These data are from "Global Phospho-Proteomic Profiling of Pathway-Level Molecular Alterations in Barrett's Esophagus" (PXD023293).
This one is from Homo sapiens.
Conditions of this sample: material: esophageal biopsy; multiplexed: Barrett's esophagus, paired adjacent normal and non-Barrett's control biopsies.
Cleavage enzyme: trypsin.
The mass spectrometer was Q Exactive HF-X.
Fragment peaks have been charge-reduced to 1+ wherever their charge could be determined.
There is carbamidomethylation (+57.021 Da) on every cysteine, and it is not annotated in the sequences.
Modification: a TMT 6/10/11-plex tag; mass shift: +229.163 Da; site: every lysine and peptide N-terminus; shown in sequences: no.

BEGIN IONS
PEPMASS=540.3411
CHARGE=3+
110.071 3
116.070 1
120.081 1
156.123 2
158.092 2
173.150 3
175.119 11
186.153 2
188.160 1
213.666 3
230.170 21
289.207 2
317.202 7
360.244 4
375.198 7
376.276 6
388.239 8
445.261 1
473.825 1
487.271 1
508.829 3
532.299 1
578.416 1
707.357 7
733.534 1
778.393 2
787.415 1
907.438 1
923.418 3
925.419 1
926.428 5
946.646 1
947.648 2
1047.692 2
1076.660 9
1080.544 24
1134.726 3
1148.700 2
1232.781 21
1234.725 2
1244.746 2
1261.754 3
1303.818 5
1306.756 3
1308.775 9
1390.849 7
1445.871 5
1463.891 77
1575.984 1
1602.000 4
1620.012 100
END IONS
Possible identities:
  SAPSTGGVKK	high, 90%
Calculated mass: 1618.0022 Da
Mass error: -0.5 ppm
Share of listed intensity explained: 15%
Bonds covered: 8 of 9
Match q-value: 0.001
From protein: Histone H3.3 (H3-3A, P84243)
Location: 29-38
Taxon: Homo sapiens
Marked peaks:
* 230.17 = whole tag
* 289.21 = a1
* 317.20 = b1
* 360.24 = a2
* 376.28 = y1
* 388.24 = b2
* 473.83 = y5^2
* 733.53 = y2
* 787.42 = b7
* 946.65 = y5
* 1047.69 = y6
* 1134.73 = y7